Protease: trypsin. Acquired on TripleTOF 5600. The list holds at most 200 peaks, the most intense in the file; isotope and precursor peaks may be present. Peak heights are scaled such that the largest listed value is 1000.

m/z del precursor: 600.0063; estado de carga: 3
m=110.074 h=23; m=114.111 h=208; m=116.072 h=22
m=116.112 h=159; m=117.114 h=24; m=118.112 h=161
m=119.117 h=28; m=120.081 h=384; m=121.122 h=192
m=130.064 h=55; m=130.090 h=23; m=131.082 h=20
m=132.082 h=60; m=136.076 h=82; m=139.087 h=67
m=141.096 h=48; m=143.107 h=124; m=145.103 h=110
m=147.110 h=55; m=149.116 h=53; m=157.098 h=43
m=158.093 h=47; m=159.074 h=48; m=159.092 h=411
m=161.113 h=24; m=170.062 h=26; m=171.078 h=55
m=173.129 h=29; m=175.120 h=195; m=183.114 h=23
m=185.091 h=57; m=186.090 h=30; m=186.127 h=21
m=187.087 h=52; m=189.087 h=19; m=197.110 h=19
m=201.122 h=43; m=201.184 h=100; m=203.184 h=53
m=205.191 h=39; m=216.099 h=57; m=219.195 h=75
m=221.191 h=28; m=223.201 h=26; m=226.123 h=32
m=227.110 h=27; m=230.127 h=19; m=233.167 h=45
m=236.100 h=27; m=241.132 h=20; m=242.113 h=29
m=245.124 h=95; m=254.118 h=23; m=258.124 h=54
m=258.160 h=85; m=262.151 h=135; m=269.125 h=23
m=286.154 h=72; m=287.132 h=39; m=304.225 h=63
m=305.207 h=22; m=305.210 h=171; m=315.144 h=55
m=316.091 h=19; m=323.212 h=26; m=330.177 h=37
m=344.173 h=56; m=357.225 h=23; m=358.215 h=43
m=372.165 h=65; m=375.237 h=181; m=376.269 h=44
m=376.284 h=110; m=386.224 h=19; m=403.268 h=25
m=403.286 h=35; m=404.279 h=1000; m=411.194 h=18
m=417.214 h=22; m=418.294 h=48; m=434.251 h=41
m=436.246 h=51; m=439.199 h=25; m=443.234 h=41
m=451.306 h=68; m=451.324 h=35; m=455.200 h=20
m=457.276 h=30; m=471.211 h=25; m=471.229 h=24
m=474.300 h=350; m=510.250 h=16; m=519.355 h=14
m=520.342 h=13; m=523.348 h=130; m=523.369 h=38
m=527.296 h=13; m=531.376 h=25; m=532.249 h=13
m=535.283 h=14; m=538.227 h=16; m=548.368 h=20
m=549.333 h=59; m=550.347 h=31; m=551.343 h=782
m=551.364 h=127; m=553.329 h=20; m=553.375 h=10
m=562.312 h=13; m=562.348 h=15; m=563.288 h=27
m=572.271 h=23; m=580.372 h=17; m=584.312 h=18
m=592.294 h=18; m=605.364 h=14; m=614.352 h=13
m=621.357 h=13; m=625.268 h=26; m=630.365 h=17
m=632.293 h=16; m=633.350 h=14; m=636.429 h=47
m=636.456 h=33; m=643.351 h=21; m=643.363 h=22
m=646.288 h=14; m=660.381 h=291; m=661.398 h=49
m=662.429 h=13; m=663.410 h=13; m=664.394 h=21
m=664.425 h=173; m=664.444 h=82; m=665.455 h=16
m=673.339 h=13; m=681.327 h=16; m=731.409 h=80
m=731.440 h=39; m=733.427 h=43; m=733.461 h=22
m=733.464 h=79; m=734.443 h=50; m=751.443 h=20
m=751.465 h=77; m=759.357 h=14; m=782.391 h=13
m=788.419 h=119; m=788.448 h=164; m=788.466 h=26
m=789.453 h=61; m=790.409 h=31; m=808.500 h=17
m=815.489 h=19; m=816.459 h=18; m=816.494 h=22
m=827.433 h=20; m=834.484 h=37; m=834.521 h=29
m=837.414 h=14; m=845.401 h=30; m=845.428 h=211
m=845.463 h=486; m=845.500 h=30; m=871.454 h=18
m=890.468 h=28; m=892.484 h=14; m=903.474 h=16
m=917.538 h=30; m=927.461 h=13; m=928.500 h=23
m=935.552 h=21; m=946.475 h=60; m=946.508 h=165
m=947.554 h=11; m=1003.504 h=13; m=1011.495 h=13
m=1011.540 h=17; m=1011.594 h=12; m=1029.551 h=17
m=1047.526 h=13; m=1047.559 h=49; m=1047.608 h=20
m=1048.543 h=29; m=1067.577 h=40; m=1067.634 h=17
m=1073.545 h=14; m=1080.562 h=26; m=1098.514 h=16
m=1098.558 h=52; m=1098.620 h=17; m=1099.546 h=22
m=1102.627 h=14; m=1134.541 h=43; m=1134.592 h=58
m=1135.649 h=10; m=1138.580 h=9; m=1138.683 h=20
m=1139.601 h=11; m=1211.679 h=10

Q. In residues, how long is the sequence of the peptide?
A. A total of 14 residues.

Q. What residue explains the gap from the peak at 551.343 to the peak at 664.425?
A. The gap amounts to 113.082; the matching residue is leucine or isoleucine (L/I) at residue mass 113.084.

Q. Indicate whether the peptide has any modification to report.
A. Yes, namely an iTRAQ 8-plex tag on the N-terminus.

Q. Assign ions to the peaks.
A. 175.120 is y1 | 262.151 is y2 | 375.237 is y3 | 474.300 is y4 | 660.381 is y5 | 731.409 is y6 | 788.448 is y7 | 845.463 is y8 | 946.508 is y9 | 1047.559 is y10 | 1134.592 is y11 | 404.279 is b1 | 551.343 is b2 | 664.425 is b3 | 751.465 is b4 | 158.093 is y1-NH3 | 245.124 is y2-NH3 | 357.225 is y3-H2O | 358.215 is y3-NH3 | 457.276 is y4-NH3 | 643.351 is y5-NH3 | 928.500 is y9-H2O | 1029.551 is y10-H2O | 733.464 is b4-H2O | 935.552 is b6-H2O | 376.284 is a1 | 523.348 is a2 | 636.429 is a3 | 171.078 is internal ST-H2O | 173.129 is internal LS-CO | 183.114 is internal LS-H2O | 189.087 is internal ST | 201.122 is internal LS | 216.099 is internal TGG | 230.127 is internal AW-CO | 258.124 is internal AW | 258.160 is internal WV-CO | 286.154 is internal WV | 315.144 is internal GAW | 372.165 is internal GGAW | 159.092 is immonium W | 305.210 is whole tag | 114.111 is reporter | 116.112 is reporter | 117.114 is reporter | 118.112 is reporter | 119.117 is reporter | 121.122 is reporter | 789.453 is y7+i

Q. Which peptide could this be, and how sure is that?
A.
#1 [iTRAQ8plex]-VFLSTTGGAWVISR 99%

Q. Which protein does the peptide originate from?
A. Dimethylaniline monooxygenase [N-oxide-forming] (FMO1, A0ABI7WAA9), residues 210 to 223.